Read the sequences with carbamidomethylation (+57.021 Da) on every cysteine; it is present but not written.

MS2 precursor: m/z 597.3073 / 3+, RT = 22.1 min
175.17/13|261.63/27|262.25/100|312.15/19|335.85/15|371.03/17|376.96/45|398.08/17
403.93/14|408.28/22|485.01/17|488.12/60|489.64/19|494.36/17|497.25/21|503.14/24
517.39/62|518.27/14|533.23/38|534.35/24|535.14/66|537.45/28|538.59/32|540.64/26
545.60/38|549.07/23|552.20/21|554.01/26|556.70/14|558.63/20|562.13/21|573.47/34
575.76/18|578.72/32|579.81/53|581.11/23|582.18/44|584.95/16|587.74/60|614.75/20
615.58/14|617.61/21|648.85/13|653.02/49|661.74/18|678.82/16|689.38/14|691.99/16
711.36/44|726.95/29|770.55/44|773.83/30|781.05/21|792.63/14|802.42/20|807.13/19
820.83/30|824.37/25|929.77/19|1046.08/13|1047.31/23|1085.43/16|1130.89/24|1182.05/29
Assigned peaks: 582.18 is y5; 540.64 is y10^2; 661.74 is y13^2; 770.55 is y15^2; 711.36 is b7; 824.37 is b8; 773.83 is b15^2; 653.02 is y6 or y13-H2O^2
Sequence: HLGCDAGIVLTASHNPK
Confidence: strong
Calculated mass: 1788.8941 Da; Error: +3.3 ppm; Share of listed intensity explained: 16%; Bonds covered: 6 of 16; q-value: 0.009; From protein: phosphoglucomutase (alpha-D-glucose-1,6-bisphosphate-dependent) (C8U37_10249, A0A2T5IQ57); Organism: Trichococcus patagoniensis; Precursor neutral mass: 1788.900 Da

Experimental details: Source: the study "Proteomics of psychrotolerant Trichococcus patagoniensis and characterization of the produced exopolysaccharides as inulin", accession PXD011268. organism=Trichococcus patagoniensis. Sample details: strain: DSM 18806T; material: cells; treatment: growth at 30 °C; extract: French press lysate, in-gel tryptic digest; fraction: gel slice b. Proteolytic enzyme: trypsin. Peptides were fragmented with CID and the spectra were recorded on LTQ Orbitrap. The fragment scans are low resolution (about ±0.5 m/z).